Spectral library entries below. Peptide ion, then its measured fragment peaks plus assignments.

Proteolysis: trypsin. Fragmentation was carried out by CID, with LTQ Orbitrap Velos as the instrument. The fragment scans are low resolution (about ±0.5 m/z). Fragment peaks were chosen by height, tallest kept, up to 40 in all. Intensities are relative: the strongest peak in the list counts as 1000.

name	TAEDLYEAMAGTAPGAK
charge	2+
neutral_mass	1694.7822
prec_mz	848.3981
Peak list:
372.28 | 623 "y(4)" / 443.26 | 325 "y(5)" / 544.37 | 172 "y(6)" /
569.41 | 118 / 583.45 | 115 / 601.37 | 962 "y(7)" /
672.37 | 521 "y(8)" / 693.38 | 137 "b(6)" / 734.90 | 272 /
783.53 | 133 / 803.41 | 591 "y(9)" / 804.23 | 218 "y(9) M+1" /
808.64 | 140 / 813.55 | 116 / 821.62 | 139 /
822.48 | 208 "b(7)" / 826.25 | 174 / 827.92 | 162 /
829.67 | 198 / 830.51 | 482 / 831.51 | 183 /
832.51 | 133 / 835.97 | 216 / 838.90 | 217 /
839.57 | 220 "p-H2O(2+)" / 874.41 | 452 "y(10)" / 875.43 | 210 /
893.39 | 214 "b(8)" / 1003.50 | 476 "y(11)" / 1006.55 | 135 /
1024.37 | 402 "b(9)" / 1077.50 | 321 "b(10)-H2O" / 1095.50 | 769 "b(10)" /
1148.91 | 116 / 1152.65 | 163 "b(11)" / 1166.69 | 485 "y(12)" /
1235.66 | 200 / 1253.70 | 324 "b(12)" / 1306.56 | 1000 "b(13)-H2O" /
1324.60 | 657 "b(13)"
//
ID confidence: 99%

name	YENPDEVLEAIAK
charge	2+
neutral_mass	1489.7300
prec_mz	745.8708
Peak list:
265.05 | 86 "a(2)" / 293.03 | 176 "b(2)" / 402.26 | 46 "y(4)" /
407.10 | 172 "b(3)" / 531.41 | 64 "y(5)" / 543.00 | 92 "y(10)(2+)" /
589.39 | 38 / 591.06 | 114 "y(11)-H2O(2+) or a(5)" / 599.95 | 662 "y(11)(2+)" /
605.46 | 28 / 617.38 | 31 / 639.89 | 44 /
644.38 | 163 "y(6)" / 645.43 | 32 "y(6) M+1" / 715.55 | 40 /
727.73 | 76 / 728.45 | 111 / 736.13 | 42 /
737.09 | 80 "p-H2O(2+)" / 816.45 | 88 / 830.40 | 36 "b(7)-NH3" /
847.37 | 77 "b(7)" / 863.36 | 42 / 872.52 | 84 "y(8)" /
873.56 | 28 "y(8) M+1" / 960.50 | 56 "b(8)" / 978.50 | 56 /
986.58 | 89 / 987.62 | 98 "y(9)" / 1084.62 | 1000 "y(10)" /
1085.62 | 373 "y(10) M+1" / 1089.62 | 33 "b(9)" / 1144.74 | 38 /
1160.63 | 31 "b(10)" / 1198.63 | 557 "y(11)" / 1199.62 | 258 "y(11) M+1" /
1273.54 | 86 "b(11)" / 1274.52 | 46 "b(11) M+1" / 1338.56 | 113 /
1339.73 | 69
//
ID confidence: 99%

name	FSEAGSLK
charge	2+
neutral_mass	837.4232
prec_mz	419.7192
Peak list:
120.03 | 75 / 162.08 | 73 / 175.08 | 37 /
207.08 | 263 "a(2)" / 217.05 | 58 "b(2)-H2O" / 219.11 | 90 /
235.04 | 287 "b(2)" / 247.11 | 82 / 346.20 | 119 "b(3)-H2O" /
347.26 | 31 / 363.38 | 46 / 364.26 | 69 "b(3)" /
376.27 | 83 / 385.46 | 36 / 386.53 | 68 /
396.55 | 26 / 401.41 | 139 / 402.34 | 121 /
403.30 | 35 / 404.31 | 184 "y(4)" / 405.37 | 28 "y(4) M+1" /
407.50 | 59 / 410.09 | 323 / 410.79 | 868 "p-H2O(2+)" /
411.75 | 29 / 413.01 | 51 / 435.20 | 54 "b(4)" /
475.34 | 270 "y(5)" / 476.32 | 42 "y(5) M+1" / 586.41 | 60 "y(6)-H2O" /
591.35 | 254 / 592.36 | 73 / 603.75 | 40 /
604.37 | 1000 "y(6)" / 605.35 | 119 "y(6) M+1" / 673.44 | 46 "y(7)-H2O" /
690.41 | 26 / 691.41 | 400 "y(7)" / 692.38 | 67 "b(7)" /
701.40 | 54
//
ID confidence: 99%

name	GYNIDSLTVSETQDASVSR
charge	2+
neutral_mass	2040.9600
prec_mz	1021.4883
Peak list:
448.22 | 79 / 519.28 | 46 "y(5)" / 634.31 | 40 "y(6)" /
745.24 | 56 / 746.32 | 32 / 762.38 | 91 "y(7)" /
763.39 | 80 "b(7)" / 846.56 | 48 / 863.49 | 169 "y(8)" /
864.47 | 91 "b(8)" / 927.50 | 132 / 928.50 | 86 /
945.52 | 263 "b(9)-H2O" / 946.43 | 77 / 963.45 | 136 "b(9)" /
992.62 | 141 "y(9)" / 1003.66 | 107 / 1004.58 | 34 /
1050.59 | 30 "b(10)" / 1061.56 | 80 "y(10)-H2O" / 1079.54 | 1000 "y(10)" /
1080.52 | 202 "y(10) M+1" / 1143.55 | 39 / 1161.64 | 46 /
1178.60 | 215 "y(11)" / 1179.59 | 58 "b(11)" / 1261.61 | 39 "y(12)-H2O" /
1262.66 | 40 / 1279.70 | 356 "y(12)" / 1280.67 | 82 "b(12)" /
1392.82 | 63 "y(13)" / 1408.90 | 31 "b(13)" / 1479.78 | 76 "y(14)" /
1576.87 | 50 / 1577.88 | 35 / 1594.77 | 129 "y(15) or b(15)" /
1595.88 | 44 / 1681.89 | 36 "b(16)" / 1762.93 | 40 "b(17)-H2O" /
1781.02 | 49 "b(17)"
//
ID confidence: 99%